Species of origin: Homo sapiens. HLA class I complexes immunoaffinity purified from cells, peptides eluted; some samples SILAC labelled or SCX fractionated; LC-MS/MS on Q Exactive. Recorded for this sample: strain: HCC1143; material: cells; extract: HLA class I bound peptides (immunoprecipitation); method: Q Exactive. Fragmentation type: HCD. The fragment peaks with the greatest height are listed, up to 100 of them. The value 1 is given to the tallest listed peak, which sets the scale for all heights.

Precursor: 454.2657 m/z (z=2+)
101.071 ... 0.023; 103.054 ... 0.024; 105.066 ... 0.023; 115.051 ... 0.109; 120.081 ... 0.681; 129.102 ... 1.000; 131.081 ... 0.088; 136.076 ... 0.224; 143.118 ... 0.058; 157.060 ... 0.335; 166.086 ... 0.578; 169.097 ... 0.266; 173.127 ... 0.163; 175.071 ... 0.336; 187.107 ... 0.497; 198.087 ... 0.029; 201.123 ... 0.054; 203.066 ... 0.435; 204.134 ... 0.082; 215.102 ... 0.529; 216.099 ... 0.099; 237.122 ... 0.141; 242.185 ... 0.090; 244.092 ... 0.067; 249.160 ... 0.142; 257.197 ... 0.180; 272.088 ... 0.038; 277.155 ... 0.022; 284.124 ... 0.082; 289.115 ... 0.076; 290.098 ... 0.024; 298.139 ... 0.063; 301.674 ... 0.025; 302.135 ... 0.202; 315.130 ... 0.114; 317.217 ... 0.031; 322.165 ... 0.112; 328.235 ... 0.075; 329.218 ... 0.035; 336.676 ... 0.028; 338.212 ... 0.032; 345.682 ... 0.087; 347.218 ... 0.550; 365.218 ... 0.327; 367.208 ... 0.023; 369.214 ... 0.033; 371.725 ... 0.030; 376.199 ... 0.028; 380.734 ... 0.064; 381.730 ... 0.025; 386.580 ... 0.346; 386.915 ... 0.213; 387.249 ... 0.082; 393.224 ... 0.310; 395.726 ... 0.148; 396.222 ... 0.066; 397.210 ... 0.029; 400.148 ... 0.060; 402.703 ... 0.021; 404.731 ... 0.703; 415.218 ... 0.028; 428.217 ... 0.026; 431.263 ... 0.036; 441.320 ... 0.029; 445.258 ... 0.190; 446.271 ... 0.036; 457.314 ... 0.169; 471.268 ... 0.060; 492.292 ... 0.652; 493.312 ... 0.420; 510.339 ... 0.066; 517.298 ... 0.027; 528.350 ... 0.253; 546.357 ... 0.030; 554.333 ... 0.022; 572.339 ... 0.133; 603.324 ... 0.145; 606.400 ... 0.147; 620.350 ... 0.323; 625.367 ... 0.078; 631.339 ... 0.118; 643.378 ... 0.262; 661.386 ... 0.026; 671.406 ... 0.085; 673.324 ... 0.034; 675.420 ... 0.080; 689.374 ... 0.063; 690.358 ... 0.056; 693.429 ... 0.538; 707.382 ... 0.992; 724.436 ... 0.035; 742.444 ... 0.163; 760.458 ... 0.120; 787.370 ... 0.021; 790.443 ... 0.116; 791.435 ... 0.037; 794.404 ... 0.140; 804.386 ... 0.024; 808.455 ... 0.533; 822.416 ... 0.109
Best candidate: VDSLKKAF
Probability: 99%
Modifications: none | Formula: C42H70N10O12 | Mass error: -0.7 ppm | Bonds covered: 7 of 7
Fragment assignments:
mz,ion
120.081,imm. F
166.086,y1
173.127,int(SL-CO)
175.071,int(DS-CO)
187.107,a2
201.123,int(SL)
203.066,int(DS)
215.102,b2
237.122,y2
242.185,int(LK)
257.197,int(KK)
284.124,b3-H2O
302.135,b3
328.235,int(KKA)
329.218,int(SLK)
338.212,y6-H2O^2
347.218,y6^2
365.218,y3
371.725,b7^2
395.726,y7-H2O^2
396.222,y7-NH3^2
397.210,b4-H2O
404.731,y7^2
415.218,b4
441.320,int(LKKA)
445.258,precursor-H2O^2
457.314,int(SLKK)
493.312,y4
606.400,y5
671.406,b6
675.420,y6-H2O
693.429,y6
724.436,b7-H2O
742.444,b7
790.443,y7-H2O
791.435,y7-NH3
808.455,y7